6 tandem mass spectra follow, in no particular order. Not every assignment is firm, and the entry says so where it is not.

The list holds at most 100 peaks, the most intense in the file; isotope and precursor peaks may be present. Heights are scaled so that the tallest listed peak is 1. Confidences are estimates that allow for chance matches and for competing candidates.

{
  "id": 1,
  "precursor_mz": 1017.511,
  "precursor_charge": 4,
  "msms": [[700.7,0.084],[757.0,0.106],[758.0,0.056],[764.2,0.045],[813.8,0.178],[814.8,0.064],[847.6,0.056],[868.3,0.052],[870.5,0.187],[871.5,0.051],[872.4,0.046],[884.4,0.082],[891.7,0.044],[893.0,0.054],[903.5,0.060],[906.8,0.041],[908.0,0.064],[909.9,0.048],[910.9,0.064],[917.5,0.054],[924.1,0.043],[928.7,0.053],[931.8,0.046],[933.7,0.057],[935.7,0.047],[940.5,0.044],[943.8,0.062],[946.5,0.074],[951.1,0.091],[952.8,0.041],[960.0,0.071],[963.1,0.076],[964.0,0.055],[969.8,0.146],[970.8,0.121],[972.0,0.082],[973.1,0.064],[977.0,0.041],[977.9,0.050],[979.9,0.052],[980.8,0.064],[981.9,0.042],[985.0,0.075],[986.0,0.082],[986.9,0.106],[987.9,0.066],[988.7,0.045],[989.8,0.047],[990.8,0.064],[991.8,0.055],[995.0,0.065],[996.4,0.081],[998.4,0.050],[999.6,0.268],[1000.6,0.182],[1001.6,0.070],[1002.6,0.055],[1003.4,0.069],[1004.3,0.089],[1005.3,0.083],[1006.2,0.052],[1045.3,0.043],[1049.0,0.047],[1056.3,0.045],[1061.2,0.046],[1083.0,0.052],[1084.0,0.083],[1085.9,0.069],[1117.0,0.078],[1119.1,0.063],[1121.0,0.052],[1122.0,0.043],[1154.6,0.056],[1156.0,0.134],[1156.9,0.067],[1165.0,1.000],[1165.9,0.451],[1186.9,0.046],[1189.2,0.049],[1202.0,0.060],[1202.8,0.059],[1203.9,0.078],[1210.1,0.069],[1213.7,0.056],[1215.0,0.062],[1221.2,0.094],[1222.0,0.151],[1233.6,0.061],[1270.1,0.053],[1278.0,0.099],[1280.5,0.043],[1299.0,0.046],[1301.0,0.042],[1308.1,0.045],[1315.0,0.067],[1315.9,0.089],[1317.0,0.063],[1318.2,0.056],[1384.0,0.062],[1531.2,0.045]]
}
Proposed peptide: no confident match

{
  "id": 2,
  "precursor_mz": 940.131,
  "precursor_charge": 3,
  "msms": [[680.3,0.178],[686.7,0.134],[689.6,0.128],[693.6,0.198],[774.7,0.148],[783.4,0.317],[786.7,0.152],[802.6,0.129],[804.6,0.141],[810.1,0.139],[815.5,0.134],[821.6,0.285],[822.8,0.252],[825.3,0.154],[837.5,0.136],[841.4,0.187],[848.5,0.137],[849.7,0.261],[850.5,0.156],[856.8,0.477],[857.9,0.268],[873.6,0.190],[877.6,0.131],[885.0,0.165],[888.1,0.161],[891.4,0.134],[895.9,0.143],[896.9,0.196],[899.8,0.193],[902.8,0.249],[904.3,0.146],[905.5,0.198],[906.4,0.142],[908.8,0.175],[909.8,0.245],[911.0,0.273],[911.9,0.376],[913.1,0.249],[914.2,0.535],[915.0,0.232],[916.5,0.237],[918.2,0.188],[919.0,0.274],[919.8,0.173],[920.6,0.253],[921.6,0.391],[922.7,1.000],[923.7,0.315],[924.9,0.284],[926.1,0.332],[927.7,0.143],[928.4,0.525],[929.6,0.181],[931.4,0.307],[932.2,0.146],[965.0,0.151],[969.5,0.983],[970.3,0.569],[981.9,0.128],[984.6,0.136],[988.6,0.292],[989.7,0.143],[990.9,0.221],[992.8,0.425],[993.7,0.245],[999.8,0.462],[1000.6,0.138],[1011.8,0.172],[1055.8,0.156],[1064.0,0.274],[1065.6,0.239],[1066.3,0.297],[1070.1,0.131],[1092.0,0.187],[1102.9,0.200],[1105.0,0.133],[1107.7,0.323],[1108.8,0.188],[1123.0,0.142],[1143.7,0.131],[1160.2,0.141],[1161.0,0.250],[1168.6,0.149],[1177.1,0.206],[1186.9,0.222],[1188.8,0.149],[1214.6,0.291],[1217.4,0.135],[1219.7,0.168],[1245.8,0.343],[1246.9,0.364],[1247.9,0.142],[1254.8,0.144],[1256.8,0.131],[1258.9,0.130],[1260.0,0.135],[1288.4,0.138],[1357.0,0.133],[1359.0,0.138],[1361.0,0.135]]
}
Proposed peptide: unidentified

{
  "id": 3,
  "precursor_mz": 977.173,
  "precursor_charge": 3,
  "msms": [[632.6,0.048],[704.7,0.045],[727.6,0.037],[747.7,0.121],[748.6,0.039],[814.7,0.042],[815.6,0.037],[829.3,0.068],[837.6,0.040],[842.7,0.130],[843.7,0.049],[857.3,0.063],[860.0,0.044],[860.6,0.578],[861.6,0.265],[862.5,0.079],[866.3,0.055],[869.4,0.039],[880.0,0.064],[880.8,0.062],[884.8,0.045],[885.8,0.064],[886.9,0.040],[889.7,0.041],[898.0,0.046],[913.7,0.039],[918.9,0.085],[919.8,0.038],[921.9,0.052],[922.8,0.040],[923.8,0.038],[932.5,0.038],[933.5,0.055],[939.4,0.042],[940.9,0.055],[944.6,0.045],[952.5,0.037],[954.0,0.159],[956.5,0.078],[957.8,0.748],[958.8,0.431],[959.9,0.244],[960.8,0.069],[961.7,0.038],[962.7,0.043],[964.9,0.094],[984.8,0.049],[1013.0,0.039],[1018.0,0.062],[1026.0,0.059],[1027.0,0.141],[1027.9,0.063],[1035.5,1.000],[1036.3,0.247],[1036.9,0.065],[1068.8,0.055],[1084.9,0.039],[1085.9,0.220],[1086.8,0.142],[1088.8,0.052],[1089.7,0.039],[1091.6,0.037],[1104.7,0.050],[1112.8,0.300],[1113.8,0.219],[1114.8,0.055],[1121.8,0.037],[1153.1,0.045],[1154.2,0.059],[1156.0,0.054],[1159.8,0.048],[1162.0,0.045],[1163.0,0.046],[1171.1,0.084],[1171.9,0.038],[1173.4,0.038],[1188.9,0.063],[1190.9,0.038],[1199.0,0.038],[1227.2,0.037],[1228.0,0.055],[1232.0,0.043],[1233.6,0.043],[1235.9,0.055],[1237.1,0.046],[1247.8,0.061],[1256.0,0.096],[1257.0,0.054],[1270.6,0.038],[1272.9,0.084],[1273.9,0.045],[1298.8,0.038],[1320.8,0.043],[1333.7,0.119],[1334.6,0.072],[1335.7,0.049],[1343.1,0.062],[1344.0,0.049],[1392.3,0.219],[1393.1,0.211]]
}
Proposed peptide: AFADALDGVPMALAEN[+0.9840]SGLQPIDTLTAVK (confidence 0.70) / AFADALDGVPMALAENSGLQPIDTLTAVK as its M+1 isotope (confidence 0.05) / something unlisted (confidence 0.25)
Assigned peaks under the best match:
ion	m/z
y6	632.6
b7	704.7
y7	747.7
y7 isotope	748.6
b9-H2O or y8-H2O	842.7
y8 or b9	860.6
y9	957.8
y9 isotope	958.8
b21-H2O++ or y20-H2O++	1027.0
b21++ or y20++	1035.5
y10	1085.9
y10 isotope	1086.8
b11	1088.8
b11 isotope	1089.7
b12	1159.8
y23++	1171.1
y11	1199.0
y12	1256.0
b13	1272.9
b13 isotope	1273.9
b28++	1392.3

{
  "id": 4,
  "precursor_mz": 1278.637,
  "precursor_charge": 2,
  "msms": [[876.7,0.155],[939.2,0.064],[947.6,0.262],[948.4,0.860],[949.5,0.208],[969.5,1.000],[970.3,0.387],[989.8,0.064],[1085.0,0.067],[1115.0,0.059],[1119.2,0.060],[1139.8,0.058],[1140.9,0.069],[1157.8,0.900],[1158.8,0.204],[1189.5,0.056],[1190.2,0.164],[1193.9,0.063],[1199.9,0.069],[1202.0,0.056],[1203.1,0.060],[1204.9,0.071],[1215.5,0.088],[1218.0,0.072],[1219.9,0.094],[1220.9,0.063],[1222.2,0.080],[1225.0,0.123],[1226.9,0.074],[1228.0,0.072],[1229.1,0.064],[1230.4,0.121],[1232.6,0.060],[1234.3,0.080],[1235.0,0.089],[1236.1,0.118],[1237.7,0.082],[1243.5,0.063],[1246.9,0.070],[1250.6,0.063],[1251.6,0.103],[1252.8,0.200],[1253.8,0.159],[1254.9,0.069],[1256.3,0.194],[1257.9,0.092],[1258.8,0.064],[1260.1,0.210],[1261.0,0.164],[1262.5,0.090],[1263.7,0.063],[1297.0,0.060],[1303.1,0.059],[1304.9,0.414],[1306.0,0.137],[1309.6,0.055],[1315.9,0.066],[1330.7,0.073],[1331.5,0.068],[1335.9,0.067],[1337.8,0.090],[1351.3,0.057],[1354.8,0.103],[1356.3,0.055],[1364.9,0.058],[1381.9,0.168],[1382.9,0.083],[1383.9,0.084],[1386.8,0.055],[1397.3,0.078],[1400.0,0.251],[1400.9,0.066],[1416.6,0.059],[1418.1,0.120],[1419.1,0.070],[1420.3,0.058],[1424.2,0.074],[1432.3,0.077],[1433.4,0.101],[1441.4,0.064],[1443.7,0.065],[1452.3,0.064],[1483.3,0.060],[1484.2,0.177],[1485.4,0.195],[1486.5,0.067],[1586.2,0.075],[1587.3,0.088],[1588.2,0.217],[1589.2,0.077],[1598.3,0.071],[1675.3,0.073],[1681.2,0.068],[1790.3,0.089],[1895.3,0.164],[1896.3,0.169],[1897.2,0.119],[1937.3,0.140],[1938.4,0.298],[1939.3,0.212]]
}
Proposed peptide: LYQM[+15.9949]QSN[+0.9840]GSLLFPAINVNDSVTK (confidence 0.60) / LYQM[+15.9949]Q[+0.9840]SNGSLLFPAINVNDSVTK (confidence 0.05) / something unlisted (confidence 0.35)
Assigned peaks under the best match:
ion	m/z
y8	876.7
y18++	939.2
y9	989.8
y11	1157.8
y11 isotope	1158.8
b11	1252.8
b11 isotope	1253.8
y12	1304.9
y12 isotope	1306.0
b12-H2O	1381.9
b12-H2O isotope	1382.9
y13-H2O or b12	1400.0
y13	1418.1
y13 isotope	1419.1
y16	1675.3

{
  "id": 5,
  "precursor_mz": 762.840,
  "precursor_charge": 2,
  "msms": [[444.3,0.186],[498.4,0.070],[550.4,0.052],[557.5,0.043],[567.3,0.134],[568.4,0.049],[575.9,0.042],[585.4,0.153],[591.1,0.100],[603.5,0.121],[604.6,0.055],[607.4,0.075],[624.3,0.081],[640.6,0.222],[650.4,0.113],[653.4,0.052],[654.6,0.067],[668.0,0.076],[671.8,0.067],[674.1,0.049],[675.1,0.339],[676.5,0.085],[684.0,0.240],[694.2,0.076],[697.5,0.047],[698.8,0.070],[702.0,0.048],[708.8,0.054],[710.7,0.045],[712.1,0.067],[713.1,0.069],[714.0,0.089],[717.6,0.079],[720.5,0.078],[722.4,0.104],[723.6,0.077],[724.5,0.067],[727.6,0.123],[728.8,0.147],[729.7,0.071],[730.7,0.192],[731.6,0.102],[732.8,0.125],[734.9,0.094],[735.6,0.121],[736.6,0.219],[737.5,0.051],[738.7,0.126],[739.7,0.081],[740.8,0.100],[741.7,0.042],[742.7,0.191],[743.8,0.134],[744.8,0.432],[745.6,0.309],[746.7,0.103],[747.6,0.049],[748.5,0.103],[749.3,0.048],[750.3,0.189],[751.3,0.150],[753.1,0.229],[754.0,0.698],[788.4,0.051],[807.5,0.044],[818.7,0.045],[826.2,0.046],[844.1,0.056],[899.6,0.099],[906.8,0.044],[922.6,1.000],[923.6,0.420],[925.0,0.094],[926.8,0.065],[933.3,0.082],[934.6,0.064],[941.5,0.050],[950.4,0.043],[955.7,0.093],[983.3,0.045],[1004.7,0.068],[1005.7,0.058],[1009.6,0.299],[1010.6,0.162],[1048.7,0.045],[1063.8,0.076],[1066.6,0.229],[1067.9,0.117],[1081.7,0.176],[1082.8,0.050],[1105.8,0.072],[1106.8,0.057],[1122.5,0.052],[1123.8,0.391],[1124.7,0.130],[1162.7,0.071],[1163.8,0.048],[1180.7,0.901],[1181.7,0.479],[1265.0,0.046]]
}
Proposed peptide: ASSVGGGSPW[+31.9898]YGPDR (confidence 0.85) / something unlisted (confidence 0.15)
Modified residues: dioxidation on W10; Chemical formula: C65H93N19O24; Monoisotopic mass: 1523.6641 Da; Cleavages seen: 10 of 14
Assigned peaks:
ion	m/z
y4	444.3
b7-H2O	498.4
b8-H2O	585.4
y11++	591.1
b8	603.5
b8 isotope	604.6
y5	607.4
y12++	640.6
y13-H2O++	675.1
y13++	684.0
y14++	727.6
precursor-H2O++	754.0
y6-H2O	807.5
y7	922.6
y7 isotope	923.6
y8	1009.6
y8 isotope	1010.6
y9-H2O	1048.7
y9	1066.6
b11	1081.7
b11 isotope	1082.8
y10	1123.8
y10 isotope	1124.7
y11-H2O	1162.7
y11-H2O isotope	1163.8
y11	1180.7
y11 isotope	1181.7

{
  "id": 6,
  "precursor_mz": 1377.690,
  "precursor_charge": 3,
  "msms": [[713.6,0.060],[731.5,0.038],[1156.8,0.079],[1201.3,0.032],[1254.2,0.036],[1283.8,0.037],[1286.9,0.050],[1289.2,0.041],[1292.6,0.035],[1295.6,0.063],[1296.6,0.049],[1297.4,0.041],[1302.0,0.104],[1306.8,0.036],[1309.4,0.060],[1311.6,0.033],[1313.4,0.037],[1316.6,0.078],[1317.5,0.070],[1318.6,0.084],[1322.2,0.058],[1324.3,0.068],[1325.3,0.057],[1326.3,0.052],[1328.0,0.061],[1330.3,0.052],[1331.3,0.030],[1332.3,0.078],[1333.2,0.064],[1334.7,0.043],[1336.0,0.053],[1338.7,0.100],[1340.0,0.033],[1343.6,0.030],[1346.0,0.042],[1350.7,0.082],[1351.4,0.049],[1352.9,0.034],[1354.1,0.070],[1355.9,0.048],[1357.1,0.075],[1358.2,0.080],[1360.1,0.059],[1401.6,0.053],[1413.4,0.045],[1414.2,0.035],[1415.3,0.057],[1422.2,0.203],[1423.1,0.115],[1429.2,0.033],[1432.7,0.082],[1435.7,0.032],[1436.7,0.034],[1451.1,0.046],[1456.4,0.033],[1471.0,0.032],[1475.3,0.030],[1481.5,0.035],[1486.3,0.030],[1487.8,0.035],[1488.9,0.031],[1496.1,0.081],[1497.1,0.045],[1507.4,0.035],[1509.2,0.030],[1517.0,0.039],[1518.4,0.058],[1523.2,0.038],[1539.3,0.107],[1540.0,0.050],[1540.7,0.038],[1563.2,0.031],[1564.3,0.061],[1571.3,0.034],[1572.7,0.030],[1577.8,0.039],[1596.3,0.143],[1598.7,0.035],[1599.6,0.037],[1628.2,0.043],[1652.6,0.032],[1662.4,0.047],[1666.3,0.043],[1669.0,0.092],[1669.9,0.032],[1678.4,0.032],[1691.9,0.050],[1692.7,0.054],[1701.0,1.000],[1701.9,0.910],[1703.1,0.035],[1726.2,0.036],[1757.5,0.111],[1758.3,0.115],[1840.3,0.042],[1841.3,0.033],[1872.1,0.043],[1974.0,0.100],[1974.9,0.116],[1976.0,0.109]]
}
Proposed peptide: MGSITQIPILSM[+15.9949]PN[+0.9840]DDITHPIPDLTGYITEGQIYVDR (confidence 0.60) / something unlisted (confidence 0.40)
Assigned peaks:
ion	m/z
b7	731.5
y21++	1201.3
y11-H2O	1338.7
b25-H2O++	1350.7
y25++	1422.2
y26++	1496.1
y27++	1539.3
y30++	1701.0
y31++	1757.5

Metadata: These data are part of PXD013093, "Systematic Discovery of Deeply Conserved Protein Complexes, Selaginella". The sample originates from Selaginella moellendorffii. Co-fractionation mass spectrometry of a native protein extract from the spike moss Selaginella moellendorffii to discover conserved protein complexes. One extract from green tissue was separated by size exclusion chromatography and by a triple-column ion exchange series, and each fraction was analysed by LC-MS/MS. The peptides come from proteins digested with trypsin. The instrument in this experiment was Orbitrap Fusion Lumos. Fragment masses are of low resolution, good to about 0.5 m/z.